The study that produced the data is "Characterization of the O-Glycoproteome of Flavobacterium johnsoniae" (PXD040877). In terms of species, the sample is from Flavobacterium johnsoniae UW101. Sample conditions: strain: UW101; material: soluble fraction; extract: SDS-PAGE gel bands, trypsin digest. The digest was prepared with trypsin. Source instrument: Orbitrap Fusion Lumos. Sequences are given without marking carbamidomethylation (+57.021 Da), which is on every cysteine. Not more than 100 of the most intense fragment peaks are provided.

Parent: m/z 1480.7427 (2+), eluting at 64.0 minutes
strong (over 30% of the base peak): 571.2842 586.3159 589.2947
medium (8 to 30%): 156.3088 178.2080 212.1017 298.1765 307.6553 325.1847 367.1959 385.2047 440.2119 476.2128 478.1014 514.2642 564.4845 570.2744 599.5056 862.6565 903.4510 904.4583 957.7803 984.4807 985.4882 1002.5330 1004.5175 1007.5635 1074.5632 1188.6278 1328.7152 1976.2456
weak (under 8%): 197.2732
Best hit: (+26)-LGTSFGMPTELETEIAALAVSMVPNIDK
Certainty: 0.40
Close rivals: something unlisted, 0.60
Precursor neutral mass: 2959.471 Da
Interpreted peaks:
y5: 586.3159
b6: 589.2947
b6-18: 571.2842
b5-18: 514.2642
internal-PN: 212.1017
b4-18: 367.1959
internal-PTELE: 570.2744
y8: 903.4510
b4: 385.2047
y13: 1328.7152
internal-PNID: 440.2119
y9: 1002.5330
y9-17: 985.4882
b3: 298.1765
internal-PNI: 325.1847